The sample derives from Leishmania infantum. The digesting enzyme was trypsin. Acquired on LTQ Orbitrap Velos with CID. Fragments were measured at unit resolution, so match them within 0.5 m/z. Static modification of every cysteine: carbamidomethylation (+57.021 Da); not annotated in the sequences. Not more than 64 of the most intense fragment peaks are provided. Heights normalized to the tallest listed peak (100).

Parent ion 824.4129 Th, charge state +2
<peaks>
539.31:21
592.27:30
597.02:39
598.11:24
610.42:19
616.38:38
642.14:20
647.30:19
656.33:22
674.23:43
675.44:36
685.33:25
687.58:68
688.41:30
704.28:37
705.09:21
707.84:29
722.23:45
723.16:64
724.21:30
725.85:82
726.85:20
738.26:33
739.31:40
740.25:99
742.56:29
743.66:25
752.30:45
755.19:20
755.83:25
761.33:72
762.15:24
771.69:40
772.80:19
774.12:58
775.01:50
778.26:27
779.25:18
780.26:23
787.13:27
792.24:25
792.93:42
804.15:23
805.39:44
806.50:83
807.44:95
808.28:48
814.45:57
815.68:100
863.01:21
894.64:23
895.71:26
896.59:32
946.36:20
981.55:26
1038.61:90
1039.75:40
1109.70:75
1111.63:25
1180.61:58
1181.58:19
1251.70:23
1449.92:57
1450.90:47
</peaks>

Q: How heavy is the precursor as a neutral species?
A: Mass (neutral) 1646.811 Da, computed as (m/z − 1.00728) × 2.

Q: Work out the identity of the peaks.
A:
752.30 → y7
894.64 → y9
981.55 → y10
1038.61 → y11
1109.70 → y12
1180.61 → y13
1251.70 → y14
1449.92 → y16
774.12 → y17²⁺
539.31 → b6
610.42 → b7
896.59 → b11
592.27 → b7-H2O
815.68 → prec-H2O²⁺
1039.75 → y11 iso1
1181.58 → y13 iso1
1450.90 → y16 iso1

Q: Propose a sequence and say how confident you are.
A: TPPTAAAGSAASTTTTNK
Assignment confidence: 0.99
Other possibilities: n/a

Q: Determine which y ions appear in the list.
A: y7, y9, y10, y11, y12, y13, y14, y16 and y17.

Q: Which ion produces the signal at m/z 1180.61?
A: Assignment for m/z 1180.61: y13, i.e. the last 13 residues (AAGSAASTTTTNK), charge 1+.